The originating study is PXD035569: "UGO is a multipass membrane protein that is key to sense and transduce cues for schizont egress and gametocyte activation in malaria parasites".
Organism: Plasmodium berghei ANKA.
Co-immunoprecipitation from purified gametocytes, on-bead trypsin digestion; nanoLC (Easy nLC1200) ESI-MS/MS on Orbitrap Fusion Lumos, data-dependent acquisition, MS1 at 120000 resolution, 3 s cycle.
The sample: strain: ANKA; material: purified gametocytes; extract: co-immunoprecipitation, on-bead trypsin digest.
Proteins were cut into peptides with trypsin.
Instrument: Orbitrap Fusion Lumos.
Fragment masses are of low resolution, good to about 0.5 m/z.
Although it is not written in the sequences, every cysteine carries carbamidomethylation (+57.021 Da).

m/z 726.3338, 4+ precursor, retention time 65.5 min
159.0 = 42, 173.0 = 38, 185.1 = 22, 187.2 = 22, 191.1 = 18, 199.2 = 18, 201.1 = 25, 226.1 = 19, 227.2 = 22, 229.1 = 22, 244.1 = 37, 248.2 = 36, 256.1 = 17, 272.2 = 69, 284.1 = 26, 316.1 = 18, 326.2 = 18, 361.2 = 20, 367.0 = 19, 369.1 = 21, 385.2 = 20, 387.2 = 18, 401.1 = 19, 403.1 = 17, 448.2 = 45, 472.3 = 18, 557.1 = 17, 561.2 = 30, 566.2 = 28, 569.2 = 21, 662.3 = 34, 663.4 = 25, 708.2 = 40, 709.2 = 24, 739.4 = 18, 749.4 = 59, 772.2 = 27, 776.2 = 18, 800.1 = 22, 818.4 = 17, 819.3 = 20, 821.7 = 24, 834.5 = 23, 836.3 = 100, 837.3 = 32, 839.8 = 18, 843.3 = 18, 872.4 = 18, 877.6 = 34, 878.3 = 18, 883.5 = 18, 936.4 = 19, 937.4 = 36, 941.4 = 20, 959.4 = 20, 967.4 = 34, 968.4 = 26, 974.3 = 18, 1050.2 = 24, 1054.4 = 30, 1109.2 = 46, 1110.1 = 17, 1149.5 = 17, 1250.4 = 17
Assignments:
ion	m/z
y8+	836.3
b3+	272.2
y7+	749.4
y20++	1109.2
y4+	448.2
b2+	173.0
a3+	244.1
y2+	248.2
y17++	937.4
y9+	967.4
y6+	662.3
y8+ M+1	837.3
y5+	561.2
y10+	1054.4
y14++	772.2
b6-H2O+	569.2
y8-NH3+	819.3
b4+	385.2
b18-H2O++	959.4
y3+	361.2
b16++	843.3
y8-H2O+	818.4
Likeliest peptide: DGVLDSVTDQDSKDSTYSMSSTLSLTK and a sodium ion in place of a proton (+21.982 Da), position not fixed by the fragments 0.90